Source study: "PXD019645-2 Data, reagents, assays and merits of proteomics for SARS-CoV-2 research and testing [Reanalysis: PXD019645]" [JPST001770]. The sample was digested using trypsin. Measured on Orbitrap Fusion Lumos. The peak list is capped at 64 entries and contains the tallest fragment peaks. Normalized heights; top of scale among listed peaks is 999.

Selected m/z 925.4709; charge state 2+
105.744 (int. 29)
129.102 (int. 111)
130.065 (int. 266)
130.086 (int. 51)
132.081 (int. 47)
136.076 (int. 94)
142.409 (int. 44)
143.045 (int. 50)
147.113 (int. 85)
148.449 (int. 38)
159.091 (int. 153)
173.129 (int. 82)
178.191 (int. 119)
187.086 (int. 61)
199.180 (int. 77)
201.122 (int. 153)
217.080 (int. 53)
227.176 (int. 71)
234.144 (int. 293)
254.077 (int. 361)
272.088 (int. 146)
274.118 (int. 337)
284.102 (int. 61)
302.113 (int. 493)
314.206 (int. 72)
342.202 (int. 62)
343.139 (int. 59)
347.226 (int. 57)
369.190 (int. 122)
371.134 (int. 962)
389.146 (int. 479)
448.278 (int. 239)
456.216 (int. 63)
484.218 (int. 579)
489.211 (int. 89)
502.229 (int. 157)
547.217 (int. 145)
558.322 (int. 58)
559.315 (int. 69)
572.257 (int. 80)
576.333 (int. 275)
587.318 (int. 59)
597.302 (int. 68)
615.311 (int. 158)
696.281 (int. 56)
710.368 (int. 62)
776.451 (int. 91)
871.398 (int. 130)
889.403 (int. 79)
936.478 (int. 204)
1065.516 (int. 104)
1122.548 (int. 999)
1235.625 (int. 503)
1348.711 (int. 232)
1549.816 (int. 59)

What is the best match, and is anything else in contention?
1. DWSILLGEC(+57.02)SLQTISK: 0.99

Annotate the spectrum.
  1122.55 y10
  371.13 b3-18
  484.22 b4-18
  1235.63 y11
  302.11 b2
  389.15 b3
  274.12 a2
  234.14 y2
  576.33 y5
  448.28 y4
  1348.71 y12
  936.48 y8
  615.31 b5
  502.23 b4
  159.09 Imm-W
  201.12 internal SI
  129.10 y1-18
  1065.52 y9
  776.45 y7
  489.21 internal C(+57.02)SLQ
  147.11 y1
  173.13 internal SI-28
  199.18 internal IL-28
  314.21 internal SIL
  227.18 internal IL
  559.32 y5-17
  597.30 b5-18
  284.10 b2-18
  587.32 a5
  558.32 y5-18
  347.23 y3
  130.09 y1-17

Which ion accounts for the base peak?
The m/z 1122.548 peak is y10, meaning the last 10 residues (GECSLQTISK), charge 1+.

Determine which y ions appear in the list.
y1, y2, y3, y4, y5, y7, y8, y9, y10, y11 and y12.

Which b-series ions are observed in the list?
b2, b3, b4 and b5.

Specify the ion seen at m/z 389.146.
m/z 389.146 is b3: the first 3 residues (DWS), charge 1+.